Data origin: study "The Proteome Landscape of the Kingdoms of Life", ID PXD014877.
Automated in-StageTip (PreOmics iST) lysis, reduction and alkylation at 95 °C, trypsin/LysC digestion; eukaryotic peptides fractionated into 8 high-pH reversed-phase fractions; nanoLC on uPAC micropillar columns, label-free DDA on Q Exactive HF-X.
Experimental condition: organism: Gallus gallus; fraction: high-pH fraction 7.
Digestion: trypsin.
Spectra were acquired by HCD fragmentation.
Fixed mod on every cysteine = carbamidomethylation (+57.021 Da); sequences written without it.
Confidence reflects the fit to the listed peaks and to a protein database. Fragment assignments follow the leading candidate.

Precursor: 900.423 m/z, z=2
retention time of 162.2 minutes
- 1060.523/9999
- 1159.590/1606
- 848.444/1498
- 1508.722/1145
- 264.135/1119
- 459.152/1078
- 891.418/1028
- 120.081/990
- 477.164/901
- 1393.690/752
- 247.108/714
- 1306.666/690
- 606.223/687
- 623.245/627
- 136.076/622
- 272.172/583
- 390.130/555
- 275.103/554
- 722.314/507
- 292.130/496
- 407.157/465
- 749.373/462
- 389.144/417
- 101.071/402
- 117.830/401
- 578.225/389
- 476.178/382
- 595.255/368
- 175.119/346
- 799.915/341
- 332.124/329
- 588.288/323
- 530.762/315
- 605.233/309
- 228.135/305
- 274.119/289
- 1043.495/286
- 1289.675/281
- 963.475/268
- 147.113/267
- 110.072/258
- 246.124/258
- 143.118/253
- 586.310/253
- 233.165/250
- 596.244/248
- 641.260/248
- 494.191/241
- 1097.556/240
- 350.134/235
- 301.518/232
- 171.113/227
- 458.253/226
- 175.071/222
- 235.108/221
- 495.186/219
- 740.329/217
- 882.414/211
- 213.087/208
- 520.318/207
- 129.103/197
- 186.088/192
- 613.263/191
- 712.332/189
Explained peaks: 175.119 is y1+; 272.172 is y2+; 458.253 is y3+; 586.310 is y4+; 749.373 is y5+; 848.444 is y6+; 963.475 is y7+; 1060.523 is y8+; 530.762 is y8++; 1159.590 is y9+; 1306.666 is y10+; 1393.690 is y11+; 1508.722 is y12+; 292.130 is b2+; 407.157 is b3+; 494.191 is b4+; 641.260 is b5+; 740.329 is b6+; 1043.495 is y8-NH3+; 274.119 is b2-H2O+; 275.103 is b2-NH3+; 389.144 is b3-H2O+; 390.130 is b3-NH3+; 476.178 is b4-H2O+; 477.164 is b4-NH3+; 623.245 is b5-H2O+; 722.314 is b6-H2O+; 101.071 is a1+; 264.135 is a2+; 613.263 is a5+; 712.332 is a6+; 891.418 is p-H2O++; 213.087 is int. PD; 235.108 is int. SF; 332.124 is int. DSF-H2O; 350.134 is int. DSF; 120.081 is Imm-F; 136.076 is Imm-Y
Assignment: QYDSFVPDVYQWPR (secure, 99%)
Theoretical neutral mass: 1798.8315 Da | Matched intensity: 77% | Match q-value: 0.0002 | Protein: Malic enzyme (LOC121108229, A0A8V0YCT5) | Taxon: Gallus gallus | Observed mass: 1798.831 Da | Specificity: one end was not made by the enzyme